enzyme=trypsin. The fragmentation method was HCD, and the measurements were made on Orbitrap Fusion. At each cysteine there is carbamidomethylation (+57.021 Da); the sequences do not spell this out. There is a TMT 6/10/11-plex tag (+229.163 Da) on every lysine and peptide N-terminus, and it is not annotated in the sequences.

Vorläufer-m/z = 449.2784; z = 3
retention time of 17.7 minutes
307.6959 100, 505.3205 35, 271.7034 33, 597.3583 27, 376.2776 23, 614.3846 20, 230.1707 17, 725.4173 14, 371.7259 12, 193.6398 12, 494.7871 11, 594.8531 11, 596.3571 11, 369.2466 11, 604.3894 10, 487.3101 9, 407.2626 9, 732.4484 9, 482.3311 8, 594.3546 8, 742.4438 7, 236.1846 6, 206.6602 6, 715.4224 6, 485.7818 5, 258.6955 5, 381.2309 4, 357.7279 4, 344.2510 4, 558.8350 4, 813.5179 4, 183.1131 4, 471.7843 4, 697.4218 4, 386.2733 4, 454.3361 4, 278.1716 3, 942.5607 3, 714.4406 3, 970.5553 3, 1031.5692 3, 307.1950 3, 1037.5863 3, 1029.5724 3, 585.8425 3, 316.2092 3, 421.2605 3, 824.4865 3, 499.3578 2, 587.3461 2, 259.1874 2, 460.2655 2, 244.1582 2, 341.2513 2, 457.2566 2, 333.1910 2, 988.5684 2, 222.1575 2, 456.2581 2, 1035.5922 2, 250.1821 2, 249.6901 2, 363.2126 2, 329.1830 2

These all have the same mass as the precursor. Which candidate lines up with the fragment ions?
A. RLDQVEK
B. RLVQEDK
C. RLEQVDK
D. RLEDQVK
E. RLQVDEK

Which one? A, RLDQVEK. How many b and y ions match? 15 for A, 7 for B, 7 for C, 7 for D and 9 for E.

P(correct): 99%
Assigned peaks: 193.6398 b1(2+), 230.1707 whole tag, 244.1582 y2-H2O(2+), 250.1821 b2(2+), 307.6959 b3(2+), 363.2126 b4-NH3(2+), 371.7259 b4(2+), 376.2776 y1, 386.2733 b1, 421.2605 b5(2+), 482.3311 b2-NH3, 485.7818 b6(2+), 487.3101 y2-H2O, 499.3578 b2, 505.3205 y2, 597.3583 b3-NH3, 604.3894 y3, 614.3846 b3, 714.4406 y4-H2O, 715.4224 y4-NH3, 725.4173 b4-NH3, 732.4484 y4, 742.4438 b4, 824.4865 b5-NH3, 942.5607 a6, 970.5553 b6